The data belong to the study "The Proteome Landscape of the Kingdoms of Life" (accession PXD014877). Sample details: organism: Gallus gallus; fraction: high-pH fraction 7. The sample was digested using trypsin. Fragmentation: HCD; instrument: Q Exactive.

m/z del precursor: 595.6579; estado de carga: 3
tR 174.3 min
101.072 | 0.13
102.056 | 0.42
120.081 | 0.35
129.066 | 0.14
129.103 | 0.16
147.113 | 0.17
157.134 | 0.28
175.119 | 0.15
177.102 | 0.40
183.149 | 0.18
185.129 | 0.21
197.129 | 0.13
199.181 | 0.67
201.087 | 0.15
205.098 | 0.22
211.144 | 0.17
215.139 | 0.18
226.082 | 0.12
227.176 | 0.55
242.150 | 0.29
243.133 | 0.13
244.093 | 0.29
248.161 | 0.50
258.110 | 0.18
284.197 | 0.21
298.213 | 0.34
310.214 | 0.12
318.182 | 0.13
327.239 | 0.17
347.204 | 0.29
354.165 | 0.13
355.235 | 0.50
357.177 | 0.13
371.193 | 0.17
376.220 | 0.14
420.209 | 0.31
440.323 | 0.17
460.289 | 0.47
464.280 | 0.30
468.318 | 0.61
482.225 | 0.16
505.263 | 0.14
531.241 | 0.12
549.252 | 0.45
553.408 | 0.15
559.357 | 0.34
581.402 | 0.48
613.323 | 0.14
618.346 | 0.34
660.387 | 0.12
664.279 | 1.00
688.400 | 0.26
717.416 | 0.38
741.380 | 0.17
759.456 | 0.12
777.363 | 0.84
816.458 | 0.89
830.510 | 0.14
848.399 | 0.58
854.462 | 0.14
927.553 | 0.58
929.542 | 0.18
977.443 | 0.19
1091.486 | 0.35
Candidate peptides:
1. ILAIGLINEALDEGDTK (99%)
Mods: none; Formula: C78H133N19O28; Precursor mass error: -2.7 ppm; Bond coverage: 13 of 16; Protein: IQ motif containing GTPase activating protein 3 (IQGAP1, A0A8V0WZC4); Taxon: Gallus gallus; Measured neutral mass: 1783.952 Da
Explained peaks: y6 = 664.28, y7 = 777.36, a2 = 199.18, b5 = 468.32, y8 = 848.40, b2 = 227.18, LAIG internal = 355.24, y2 = 248.16, b6 = 581.40, y5 = 549.25, imm(E) = 102.06, y10 = 1091.49, b3 = 298.21, y4 = 420.21, AIG internal = 242.15, IGL internal = 284.20, y9 = 977.44, a5 = 440.32, y1 = 147.11, y1-H2O = 129.10, a6 = 553.41, INE internal = 357.18, y5-H2O = 531.24